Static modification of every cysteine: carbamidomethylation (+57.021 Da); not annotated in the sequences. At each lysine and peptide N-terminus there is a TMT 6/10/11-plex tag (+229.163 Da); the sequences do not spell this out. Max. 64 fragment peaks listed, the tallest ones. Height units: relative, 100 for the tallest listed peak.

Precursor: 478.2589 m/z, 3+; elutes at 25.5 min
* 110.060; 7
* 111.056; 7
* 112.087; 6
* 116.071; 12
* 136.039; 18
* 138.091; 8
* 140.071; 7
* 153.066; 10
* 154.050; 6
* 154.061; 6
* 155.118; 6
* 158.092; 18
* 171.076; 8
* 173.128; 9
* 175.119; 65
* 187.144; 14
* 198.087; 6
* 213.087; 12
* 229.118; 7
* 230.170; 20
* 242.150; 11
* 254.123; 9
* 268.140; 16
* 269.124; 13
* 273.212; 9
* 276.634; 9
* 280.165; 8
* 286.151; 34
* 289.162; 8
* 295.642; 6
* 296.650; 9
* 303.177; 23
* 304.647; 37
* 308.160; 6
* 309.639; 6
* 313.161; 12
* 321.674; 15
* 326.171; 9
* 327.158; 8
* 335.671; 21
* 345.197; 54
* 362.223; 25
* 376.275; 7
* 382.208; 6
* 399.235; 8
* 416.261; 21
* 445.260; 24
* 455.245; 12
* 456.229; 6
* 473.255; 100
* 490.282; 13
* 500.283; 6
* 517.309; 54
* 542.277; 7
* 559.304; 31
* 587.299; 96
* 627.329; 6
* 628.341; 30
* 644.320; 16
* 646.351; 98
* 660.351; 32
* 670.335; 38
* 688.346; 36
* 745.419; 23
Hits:
* DQNTVETLQR, probability 99%
PTMs: only the fixed ones; Monoisotopic mass: 1431.7521 Da; Mass error: +2.0 ppm; Share of listed intensity explained: 67%; Bond coverage: 9 of 9; Taxon: Homo sapiens; Neutral mass: 1431.755 Da
Interpreted peaks:
y1: 175.119
y2: 303.177
y3: 416.261
y4: 517.309
y5: 646.351
y6: 745.419
b1: 345.197
b2: 473.255
b3: 587.299
b4: 688.346
y1-NH3: 158.092
y2-NH3: 286.151
y3-NH3: 399.235
y4-NH3: 500.283
y5-H2O: 628.341
b2-H2O: 455.245
b2-NH3: 456.229
b4-H2O: 670.335
a2: 445.260
a3: 559.304
a4: 660.351
VE internal: 229.118
LQ internal: 242.150
imm R-NH3: 112.087
tag ion: 230.170

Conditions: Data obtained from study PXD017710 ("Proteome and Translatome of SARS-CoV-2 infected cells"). Sample from Homo sapiens. Recorded for this sample: run type: fraction series; material: cells; fraction: 1. Protease used: trypsin. Fragmentation was carried out by HCD, with Q Exactive HF as the instrument.